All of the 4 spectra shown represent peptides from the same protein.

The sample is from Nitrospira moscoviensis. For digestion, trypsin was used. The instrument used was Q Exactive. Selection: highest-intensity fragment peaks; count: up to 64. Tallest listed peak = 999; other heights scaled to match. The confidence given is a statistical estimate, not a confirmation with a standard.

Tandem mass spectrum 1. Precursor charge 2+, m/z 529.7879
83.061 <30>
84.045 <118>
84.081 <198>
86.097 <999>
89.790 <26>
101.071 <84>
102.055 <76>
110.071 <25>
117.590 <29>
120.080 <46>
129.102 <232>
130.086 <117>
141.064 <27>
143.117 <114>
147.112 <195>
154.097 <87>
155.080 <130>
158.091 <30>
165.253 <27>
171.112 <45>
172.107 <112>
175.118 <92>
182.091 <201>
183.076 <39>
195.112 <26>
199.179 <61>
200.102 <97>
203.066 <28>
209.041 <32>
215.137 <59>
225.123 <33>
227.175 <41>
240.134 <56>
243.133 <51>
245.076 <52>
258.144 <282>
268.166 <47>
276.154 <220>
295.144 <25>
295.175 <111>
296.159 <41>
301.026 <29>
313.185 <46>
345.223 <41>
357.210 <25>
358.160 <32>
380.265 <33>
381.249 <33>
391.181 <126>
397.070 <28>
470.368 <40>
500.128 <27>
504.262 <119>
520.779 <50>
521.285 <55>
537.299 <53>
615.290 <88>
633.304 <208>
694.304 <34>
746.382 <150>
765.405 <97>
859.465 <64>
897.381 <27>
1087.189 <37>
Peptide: QALIELDEK (secure)
Marked peaks:
83.061 <30> = unassigned
84.045 <118> = immonium E-H2O
84.081 <198> = immonium K-NH3
86.097 <999> = immonium L/I
89.790 <26> = unassigned
101.071 <84> = a1
102.055 <76> = immonium E
110.071 <25> = unassigned
117.590 <29> = unassigned
120.080 <46> = unassigned
129.102 <232> = y1-H2O
130.086 <117> = y1-NH3
141.064 <27> = unassigned
143.117 <114> = unassigned
147.112 <195> = y1
154.097 <87> = unassigned
155.080 <130> = unassigned
158.091 <30> = unassigned
165.253 <27> = unassigned
171.112 <45> = unassigned
172.107 <112> = a2
175.118 <92> = unassigned
182.091 <201> = b2-H2O
183.076 <39> = b2-NH3
195.112 <26> = unassigned
199.179 <61> = LI-CO internal
200.102 <97> = b2
203.066 <28> = unassigned
209.041 <32> = unassigned
215.137 <59> = IE-CO internal
225.123 <33> = IE-H2O internal
227.175 <41> = LI internal
240.134 <56> = unassigned
243.133 <51> = IE internal
245.076 <52> = DE internal
258.144 <282> = y2-H2O
268.166 <47> = unassigned
276.154 <220> = y2
295.144 <25> = unassigned
295.175 <111> = b3-H2O
296.159 <41> = b3-NH3
301.026 <29> = unassigned
313.185 <46> = b3
345.223 <41> = unassigned
357.210 <25> = unassigned
358.160 <32> = ELD internal
380.265 <33> = unassigned
381.249 <33> = unassigned
391.181 <126> = y3
397.070 <28> = unassigned
470.368 <40> = unassigned
500.128 <27> = unassigned
504.262 <119> = y4
520.779 <50> = precursor-H2O 2+
521.285 <55> = precursor-H2O 2+ M+1
537.299 <53> = b5-H2O
615.290 <88> = y5-H2O
633.304 <208> = y5
694.304 <34> = unassigned
746.382 <150> = y6
765.405 <97> = b7-H2O
859.465 <64> = y7
897.381 <27> = unassigned
1087.189 <37> = unassigned

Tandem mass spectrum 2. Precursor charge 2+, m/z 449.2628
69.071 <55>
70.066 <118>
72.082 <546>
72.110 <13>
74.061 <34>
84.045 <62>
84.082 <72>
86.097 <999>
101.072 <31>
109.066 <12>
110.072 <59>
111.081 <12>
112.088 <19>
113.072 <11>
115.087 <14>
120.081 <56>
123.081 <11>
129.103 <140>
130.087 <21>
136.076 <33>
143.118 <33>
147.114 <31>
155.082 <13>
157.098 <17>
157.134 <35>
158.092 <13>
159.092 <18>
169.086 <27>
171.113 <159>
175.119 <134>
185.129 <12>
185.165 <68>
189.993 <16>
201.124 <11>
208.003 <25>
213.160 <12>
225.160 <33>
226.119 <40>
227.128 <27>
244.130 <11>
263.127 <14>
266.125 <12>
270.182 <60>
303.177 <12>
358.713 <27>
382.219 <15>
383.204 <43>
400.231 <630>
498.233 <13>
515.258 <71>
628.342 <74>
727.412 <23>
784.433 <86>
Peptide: IGVIDPQR (secure)
Marked peaks:
69.071 <55> = unassigned
70.066 <118> = immonium P
72.082 <546> = immonium V
72.110 <13> = unassigned
74.061 <34> = unassigned
84.045 <62> = immonium Q-NH3
84.082 <72> = unassigned
86.097 <999> = immonium L/I
101.072 <31> = immonium Q
109.066 <12> = unassigned
110.072 <59> = unassigned
111.081 <12> = unassigned
112.088 <19> = immonium R-NH3
113.072 <11> = unassigned
115.087 <14> = unassigned
120.081 <56> = unassigned
123.081 <11> = unassigned
129.103 <140> = GV-CO internal
130.087 <21> = unassigned
136.076 <33> = unassigned
143.118 <33> = a2
147.114 <31> = unassigned
155.082 <13> = unassigned
157.098 <17> = GV internal
157.134 <35> = unassigned
158.092 <13> = y1-NH3
159.092 <18> = unassigned
169.086 <27> = unassigned
171.113 <159> = b2
175.119 <134> = y1
185.129 <12> = unassigned
185.165 <68> = VI-CO internal
189.993 <16> = unassigned
201.124 <11> = unassigned
208.003 <25> = unassigned
213.160 <12> = VI internal
225.160 <33> = unassigned
226.119 <40> = PQ internal
227.128 <27> = unassigned
244.130 <11> = unassigned
263.127 <14> = unassigned
266.125 <12> = unassigned
270.182 <60> = b3
303.177 <12> = y2
358.713 <27> = unassigned
382.219 <15> = y3-H2O
383.204 <43> = y3-NH3
400.231 <630> = y3
498.233 <13> = y4-NH3
515.258 <71> = y4
628.342 <74> = y5
727.412 <23> = y6
784.433 <86> = y7

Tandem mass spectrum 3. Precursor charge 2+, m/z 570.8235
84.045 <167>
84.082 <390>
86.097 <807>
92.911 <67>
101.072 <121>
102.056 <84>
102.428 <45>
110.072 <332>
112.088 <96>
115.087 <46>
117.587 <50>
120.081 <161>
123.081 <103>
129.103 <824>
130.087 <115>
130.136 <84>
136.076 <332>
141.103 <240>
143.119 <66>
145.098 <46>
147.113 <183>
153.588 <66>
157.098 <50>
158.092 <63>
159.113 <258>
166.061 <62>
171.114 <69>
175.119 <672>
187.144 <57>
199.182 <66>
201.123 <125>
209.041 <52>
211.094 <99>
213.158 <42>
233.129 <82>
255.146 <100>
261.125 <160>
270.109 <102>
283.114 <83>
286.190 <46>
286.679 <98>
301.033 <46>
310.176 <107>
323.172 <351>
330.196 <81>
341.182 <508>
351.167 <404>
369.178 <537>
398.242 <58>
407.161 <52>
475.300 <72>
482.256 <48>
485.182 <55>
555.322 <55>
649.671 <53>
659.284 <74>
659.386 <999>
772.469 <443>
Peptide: (pyro)-QASVLSPTAKR (secure)
Marked peaks:
84.045 <167> = a1
84.082 <390> = immonium K-NH3
86.097 <807> = immonium L/I
92.911 <67> = unassigned
101.072 <121> = immonium Q
102.056 <84> = unassigned
102.428 <45> = unassigned
110.072 <332> = unassigned
112.088 <96> = immonium R-NH3
115.087 <46> = unassigned
117.587 <50> = unassigned
120.081 <161> = unassigned
123.081 <103> = unassigned
129.103 <824> = unassigned
130.087 <115> = unassigned
130.136 <84> = unassigned
136.076 <332> = unassigned
141.103 <240> = unassigned
143.119 <66> = unassigned
145.098 <46> = unassigned
147.113 <183> = unassigned
153.588 <66> = unassigned
157.098 <50> = unassigned
158.092 <63> = y1-NH3
159.113 <258> = unassigned
166.061 <62> = unassigned
171.114 <69> = unassigned
175.119 <672> = y1
187.144 <57> = unassigned
199.182 <66> = unassigned
201.123 <125> = LS internal
209.041 <52> = unassigned
211.094 <99> = unassigned
213.158 <42> = VL internal
233.129 <82> = unassigned
255.146 <100> = unassigned
261.125 <160> = unassigned
270.109 <102> = b3
283.114 <83> = unassigned
286.190 <46> = y2-NH3
286.679 <98> = y5 2+
301.033 <46> = unassigned
310.176 <107> = unassigned
323.172 <351> = unassigned
330.196 <81> = y6 2+
341.182 <508> = a4
351.167 <404> = b4-H2O
369.178 <537> = b4
398.242 <58> = PTAK internal
407.161 <52> = unassigned
475.300 <72> = y4
482.256 <48> = unassigned
485.182 <55> = unassigned
555.322 <55> = y5-NH3
649.671 <53> = unassigned
659.284 <74> = unassigned
659.386 <999> = y6
772.469 <443> = y7

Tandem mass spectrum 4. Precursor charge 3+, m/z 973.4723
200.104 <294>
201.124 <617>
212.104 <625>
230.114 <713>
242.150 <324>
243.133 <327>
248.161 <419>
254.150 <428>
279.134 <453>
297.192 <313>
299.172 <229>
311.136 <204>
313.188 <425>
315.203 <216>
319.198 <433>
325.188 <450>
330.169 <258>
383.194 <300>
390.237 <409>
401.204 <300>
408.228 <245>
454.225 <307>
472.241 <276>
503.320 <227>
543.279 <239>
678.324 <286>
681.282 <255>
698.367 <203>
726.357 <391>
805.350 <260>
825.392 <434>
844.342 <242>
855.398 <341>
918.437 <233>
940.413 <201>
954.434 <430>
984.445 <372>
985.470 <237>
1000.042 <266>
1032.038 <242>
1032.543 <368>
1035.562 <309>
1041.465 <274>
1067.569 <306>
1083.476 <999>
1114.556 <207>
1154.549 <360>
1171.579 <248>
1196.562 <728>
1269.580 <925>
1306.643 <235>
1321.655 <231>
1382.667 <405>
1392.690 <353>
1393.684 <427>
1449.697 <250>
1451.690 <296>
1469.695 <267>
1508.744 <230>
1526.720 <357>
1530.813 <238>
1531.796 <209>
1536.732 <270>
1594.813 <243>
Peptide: GGPTLYHEEGLDISGPVIEEFNREYP (secure)
Marked peaks:
200.104 <294> = unassigned
201.124 <617> = IS internal
212.104 <625> = b3
230.114 <713> = unassigned
242.150 <324> = unassigned
243.133 <327> = IE internal
248.161 <419> = unassigned
254.150 <428> = GPV internal
279.134 <453> = y2
297.192 <313> = unassigned
299.172 <229> = unassigned
311.136 <204> = unassigned
313.188 <425> = unassigned
315.203 <216> = unassigned
319.198 <433> = unassigned
325.188 <450> = unassigned
330.169 <258> = unassigned
383.194 <300> = unassigned
390.237 <409> = unassigned
401.204 <300> = unassigned
408.228 <245> = b5-H2O
454.225 <307> = unassigned
472.241 <276> = unassigned
503.320 <227> = unassigned
543.279 <239> = unassigned
678.324 <286> = y5
681.282 <255> = unassigned
698.367 <203> = a7
726.357 <391> = b7
805.350 <260> = unassigned
825.392 <434> = y6
844.342 <242> = unassigned
855.398 <341> = b8
918.437 <233> = unassigned
940.413 <201> = unassigned
954.434 <430> = y7
984.445 <372> = b9
985.470 <237> = unassigned
1000.042 <266> = unassigned
1032.038 <242> = unassigned
1032.543 <368> = unassigned
1035.562 <309> = unassigned
1041.465 <274> = b10
1067.569 <306> = unassigned
1083.476 <999> = y8
1114.556 <207> = unassigned
1154.549 <360> = b11
1171.579 <248> = unassigned
1196.562 <728> = y9
1269.580 <925> = b12
1306.643 <235> = unassigned
1321.655 <231> = unassigned
1382.667 <405> = b13
1392.690 <353> = y11
1393.684 <427> = y24-H2O 2+
1449.697 <250> = y12
1451.690 <296> = b14-H2O
1469.695 <267> = b14
1508.744 <230> = unassigned
1526.720 <357> = b15
1530.813 <238> = unassigned
1531.796 <209> = unassigned
1536.732 <270> = y13
1594.813 <243> = unassigned
Probable second peptide in the scan: AASLEAQLAGLQGISGEKETLAM(ox)ELAATK (3+), giving 230.114 b3 | 248.161 y2 | 319.198 y3 | 390.237 y4 | 472.241 b5 | 503.320 y5 | 543.279 b6 | 1594.813 y15

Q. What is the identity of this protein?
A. Putative Outer membrane chaperone Skp (Modular protein) (NITMOv2_3539, A0A0K2GG71).

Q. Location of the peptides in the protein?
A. IGVIDPQR (91-98), QALIELDEK (121-129), QASVLSPTAKR (141-151), GGPTLYHEEGLDISGPVIEEFNREYP (212-237).

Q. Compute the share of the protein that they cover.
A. 54 of the 237 residues, or 23%.